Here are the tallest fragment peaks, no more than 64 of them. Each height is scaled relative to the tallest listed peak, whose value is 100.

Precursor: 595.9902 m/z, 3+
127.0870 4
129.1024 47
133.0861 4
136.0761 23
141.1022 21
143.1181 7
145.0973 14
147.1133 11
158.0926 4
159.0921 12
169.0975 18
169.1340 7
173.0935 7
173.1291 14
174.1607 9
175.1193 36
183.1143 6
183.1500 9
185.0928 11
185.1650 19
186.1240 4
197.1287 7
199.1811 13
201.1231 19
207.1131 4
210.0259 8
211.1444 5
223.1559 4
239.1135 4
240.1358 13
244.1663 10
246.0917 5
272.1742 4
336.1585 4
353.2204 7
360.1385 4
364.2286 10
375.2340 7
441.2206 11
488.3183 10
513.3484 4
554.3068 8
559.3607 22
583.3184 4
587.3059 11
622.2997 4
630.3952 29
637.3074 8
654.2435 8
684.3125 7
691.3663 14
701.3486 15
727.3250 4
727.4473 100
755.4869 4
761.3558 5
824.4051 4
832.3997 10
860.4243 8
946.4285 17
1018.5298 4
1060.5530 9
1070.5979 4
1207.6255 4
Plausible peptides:
1. KPMMVNMNLPAALLSR | 0.99
Chemical formula: C77H136N22O20S3
Error: +1.4 ppm
Matched intensity: 40%
Backbone bonds with an ion: 10 of 15
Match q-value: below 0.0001
Organism: Toxoplasma gondii
Residues whose order the peaks leave open: K1-V5, L14-S15
Peaks accounted for: 158.0926 -> y1-NH3, 175.1193 -> y1, 240.1358 -> internal PAA, 353.2204 -> internal LPAA, 364.2286 -> y7^2, 375.2340 -> y3, 488.3183 -> y4, 559.3607 -> y5, 587.3059 -> b5, 630.3952 -> y6, 684.3125 -> b6-NH3, 701.3486 -> b6, 727.4473 -> y7, 832.3997 -> b7, 946.4285 -> b8

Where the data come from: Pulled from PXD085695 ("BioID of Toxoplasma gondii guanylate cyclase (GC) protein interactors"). Organism: Toxoplasma gondii RH. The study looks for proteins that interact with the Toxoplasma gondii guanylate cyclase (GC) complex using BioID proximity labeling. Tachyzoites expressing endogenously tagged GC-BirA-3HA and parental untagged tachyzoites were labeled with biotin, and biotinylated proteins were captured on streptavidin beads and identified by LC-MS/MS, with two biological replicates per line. The sample: strain: RH; material: tachyzoites (purified from human foreskin fibroblasts); treatment: biotin 160 µM; time: 18 h; medium: D10 medium on human foreskin fibroblasts; extract: streptavidin pull-down of biotinylated proteins, on-bead trypsin digest. The digesting enzyme was trypsin. Recorded on Q Exactive.